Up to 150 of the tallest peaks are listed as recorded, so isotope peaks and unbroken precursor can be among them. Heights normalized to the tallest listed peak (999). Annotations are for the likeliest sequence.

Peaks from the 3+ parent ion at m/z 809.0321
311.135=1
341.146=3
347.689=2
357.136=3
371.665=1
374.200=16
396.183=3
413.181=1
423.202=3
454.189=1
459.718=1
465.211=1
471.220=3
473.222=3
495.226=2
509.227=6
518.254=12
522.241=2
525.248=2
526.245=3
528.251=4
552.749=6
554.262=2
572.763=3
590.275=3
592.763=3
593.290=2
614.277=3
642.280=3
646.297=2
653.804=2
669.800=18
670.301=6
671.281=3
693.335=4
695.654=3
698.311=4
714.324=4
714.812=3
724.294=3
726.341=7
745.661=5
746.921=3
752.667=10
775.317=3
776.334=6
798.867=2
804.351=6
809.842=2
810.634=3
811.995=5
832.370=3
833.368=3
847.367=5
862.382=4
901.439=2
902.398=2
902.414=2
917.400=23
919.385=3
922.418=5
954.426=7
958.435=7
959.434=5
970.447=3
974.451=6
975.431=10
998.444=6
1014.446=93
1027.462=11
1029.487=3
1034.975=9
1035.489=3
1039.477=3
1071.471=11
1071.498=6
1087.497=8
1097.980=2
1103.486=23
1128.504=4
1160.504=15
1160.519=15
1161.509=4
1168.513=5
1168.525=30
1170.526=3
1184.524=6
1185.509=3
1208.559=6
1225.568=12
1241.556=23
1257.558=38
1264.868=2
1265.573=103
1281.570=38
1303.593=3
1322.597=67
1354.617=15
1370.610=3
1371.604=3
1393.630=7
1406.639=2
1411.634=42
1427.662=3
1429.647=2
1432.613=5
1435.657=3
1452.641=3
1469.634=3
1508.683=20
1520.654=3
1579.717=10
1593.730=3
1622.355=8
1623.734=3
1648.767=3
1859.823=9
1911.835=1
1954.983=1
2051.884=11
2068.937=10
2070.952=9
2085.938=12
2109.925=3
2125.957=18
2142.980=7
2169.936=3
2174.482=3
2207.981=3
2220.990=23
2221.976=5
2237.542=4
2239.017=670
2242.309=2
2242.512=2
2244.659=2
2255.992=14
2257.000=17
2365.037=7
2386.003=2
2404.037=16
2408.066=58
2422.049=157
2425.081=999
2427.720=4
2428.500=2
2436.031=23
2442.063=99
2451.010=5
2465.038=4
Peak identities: nothing assigned
Putative peptide: unassigned

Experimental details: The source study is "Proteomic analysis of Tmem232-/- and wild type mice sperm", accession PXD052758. Sample source (organism): Mus musculus. Sample details: material: sperm from caudal epididymis; time: 8 weeks old; multiplexed genotypes: Tmem232 knockout and wild type. The enzyme used for digestion was trypsin. The instrument used was timsTOF Pro. Fragment peaks have been charge-reduced to 1+ wherever their charge could be determined.